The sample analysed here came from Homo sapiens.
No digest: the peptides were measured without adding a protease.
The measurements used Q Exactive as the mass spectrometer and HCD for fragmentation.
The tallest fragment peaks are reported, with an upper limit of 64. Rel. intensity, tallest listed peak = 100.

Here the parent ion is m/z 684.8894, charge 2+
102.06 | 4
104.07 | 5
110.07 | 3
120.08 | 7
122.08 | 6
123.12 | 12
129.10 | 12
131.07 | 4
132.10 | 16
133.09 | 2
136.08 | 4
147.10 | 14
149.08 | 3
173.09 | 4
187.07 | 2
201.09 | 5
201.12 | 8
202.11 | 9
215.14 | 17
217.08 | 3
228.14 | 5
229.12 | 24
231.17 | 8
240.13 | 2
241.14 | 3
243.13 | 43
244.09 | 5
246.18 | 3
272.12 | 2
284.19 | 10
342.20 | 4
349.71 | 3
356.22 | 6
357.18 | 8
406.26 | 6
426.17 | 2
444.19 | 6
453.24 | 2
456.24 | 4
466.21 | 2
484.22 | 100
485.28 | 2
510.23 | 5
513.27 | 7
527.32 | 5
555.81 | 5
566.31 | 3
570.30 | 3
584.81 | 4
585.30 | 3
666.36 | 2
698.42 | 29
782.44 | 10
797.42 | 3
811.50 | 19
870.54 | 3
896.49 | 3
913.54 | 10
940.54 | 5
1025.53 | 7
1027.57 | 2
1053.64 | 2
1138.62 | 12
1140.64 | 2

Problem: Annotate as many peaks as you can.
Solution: 132.10 = y1 +L | 231.17 = y2 +V | 913.54 = y8 | 1027.57 = y9 +N | 229.12 = b2 +VE | 342.20 = b3 +L | 456.24 = b4 +N | 1025.53 = b9 | 513.27 = b9++ | 1138.62 = b10 +L | 201.12 = a2 | 357.18 = internal ELN | 102.06 = E immonium

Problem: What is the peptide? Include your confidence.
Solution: VELNPTQKDLVL
Match confidence: 0.99

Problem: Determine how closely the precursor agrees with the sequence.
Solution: The calculated m/z equals 684.8903; accordingly, the error equals -1.3 ppm.

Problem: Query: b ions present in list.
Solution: b2, b3, b4, b9 and b10.

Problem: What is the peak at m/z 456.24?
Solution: The ion b4 gives the peak at m/z 456.24; it corresponds to the first 4 residues (VELN), charge 1+.

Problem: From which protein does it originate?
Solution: RanBP2-like and GRIP domain-containing protein 3 (RGPD3, A6NKT7), residues 87 to 98 (other genes whose proteins hold it: 4).